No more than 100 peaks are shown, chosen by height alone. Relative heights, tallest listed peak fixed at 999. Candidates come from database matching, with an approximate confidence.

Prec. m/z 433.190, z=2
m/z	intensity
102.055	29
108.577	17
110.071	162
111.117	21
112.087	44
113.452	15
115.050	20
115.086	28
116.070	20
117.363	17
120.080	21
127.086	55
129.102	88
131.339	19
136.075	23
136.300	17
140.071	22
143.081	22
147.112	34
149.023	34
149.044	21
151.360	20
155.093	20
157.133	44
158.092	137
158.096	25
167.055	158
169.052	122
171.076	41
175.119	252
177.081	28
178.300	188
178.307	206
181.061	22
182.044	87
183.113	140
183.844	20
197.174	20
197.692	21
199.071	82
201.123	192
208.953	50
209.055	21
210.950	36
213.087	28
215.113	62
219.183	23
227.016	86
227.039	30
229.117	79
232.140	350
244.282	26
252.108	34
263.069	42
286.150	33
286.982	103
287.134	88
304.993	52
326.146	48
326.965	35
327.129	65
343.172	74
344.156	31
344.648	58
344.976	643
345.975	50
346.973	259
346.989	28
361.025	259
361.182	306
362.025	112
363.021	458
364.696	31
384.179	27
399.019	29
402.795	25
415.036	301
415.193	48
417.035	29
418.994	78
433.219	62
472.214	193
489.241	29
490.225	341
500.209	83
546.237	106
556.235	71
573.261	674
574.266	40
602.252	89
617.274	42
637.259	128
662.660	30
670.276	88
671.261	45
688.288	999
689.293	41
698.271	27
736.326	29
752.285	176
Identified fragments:
imm(E)	102.055
imm(R-NH3)	112.087
y1-NH3	158.092
y1	175.119
a2	201.123
y2-NH3	215.113
b2	229.117
y2	232.140
y3-H2O	343.172
y3-NH3	344.156
y3	361.182
y4-H2O	472.214
y4	490.225
y5-CH4SO	573.261
y5-CH4SO 13C	574.266
y5	637.259
y6-CH4SO	688.288
y6-CH4SO 13C	689.293
y6	752.285
Candidate: LDM[Oxidation]EEGR (prob. 99%)
Cleavages seen: 6 of 6; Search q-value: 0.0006; Stretches of unproven order: none

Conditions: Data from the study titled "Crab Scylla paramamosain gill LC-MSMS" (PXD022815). The sample was sourced from Scylla paramamosain. Protease used: trypsin. Acquired on Orbitrap Fusion Lumos with HCD.